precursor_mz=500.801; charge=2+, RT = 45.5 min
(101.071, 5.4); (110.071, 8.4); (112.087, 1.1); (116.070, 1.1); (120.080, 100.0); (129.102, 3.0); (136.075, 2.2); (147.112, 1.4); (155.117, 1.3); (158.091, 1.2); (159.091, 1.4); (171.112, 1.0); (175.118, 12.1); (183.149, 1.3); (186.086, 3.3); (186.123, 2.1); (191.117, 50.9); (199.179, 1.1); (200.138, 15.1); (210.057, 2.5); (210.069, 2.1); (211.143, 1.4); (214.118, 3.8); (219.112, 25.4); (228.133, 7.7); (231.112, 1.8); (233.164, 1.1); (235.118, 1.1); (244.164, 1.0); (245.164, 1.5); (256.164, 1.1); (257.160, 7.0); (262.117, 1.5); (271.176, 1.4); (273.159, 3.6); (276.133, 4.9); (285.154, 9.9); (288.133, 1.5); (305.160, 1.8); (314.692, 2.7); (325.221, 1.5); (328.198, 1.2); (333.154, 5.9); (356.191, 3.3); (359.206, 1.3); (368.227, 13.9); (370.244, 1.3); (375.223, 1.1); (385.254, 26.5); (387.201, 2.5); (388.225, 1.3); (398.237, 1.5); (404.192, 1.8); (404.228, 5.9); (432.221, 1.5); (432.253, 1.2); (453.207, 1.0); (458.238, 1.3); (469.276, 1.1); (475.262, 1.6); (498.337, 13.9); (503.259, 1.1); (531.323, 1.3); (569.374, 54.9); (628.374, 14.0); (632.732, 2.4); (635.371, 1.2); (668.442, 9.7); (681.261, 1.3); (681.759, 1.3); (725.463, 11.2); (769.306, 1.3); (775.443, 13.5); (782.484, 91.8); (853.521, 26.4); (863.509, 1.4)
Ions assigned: 112.087 is Imm-R-17 | 120.080 is Imm-F | 158.091 is y1-17 | 171.112 is int VA | 175.118 is y1 | 183.149 is int IP-28 | 186.086 is int AGG | 191.117 is a2 | 211.143 is int IP | 214.118 is int GGV | 219.112 is b2 | 228.133 is int GVA | 271.176 is y2-17 | 276.133 is b3 | 285.154 is int AGGV | 305.160 is a4 | 333.154 is b4 | 368.227 is y3-17 | 385.254 is y3 | 404.228 is a5 | 432.221 is b5 | 475.262 is a6 | 498.337 is y4 | 503.259 is b6 | 569.374 is y5 | 668.442 is y6 | 725.463 is y7 | 782.484 is y8 | 853.521 is y9
Best hit: FAGGVAIPLR (prob. 0.99)
Theoretical neutral mass: 999.5866 Da | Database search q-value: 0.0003 | Protein match: S-adenosylmethionine synthase (LOC116303936, A0A6P8IT70) | Residues: 183-192 | Observed mass: 999.587 Da | Stretches of unproven order: P8-L9
Probable co-eluting peptide: HSLDSNDVFILDK (3+), giving 147.112 is y1 | 375.223 is y3 | 453.207 is b4 | 635.371 is y5 | 769.306 is b7

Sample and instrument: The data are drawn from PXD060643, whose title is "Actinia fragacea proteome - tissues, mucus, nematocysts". The sample originates from Actinia fragacea. Cleaved with trypsin. Note that the instrument was Q Exactive HF.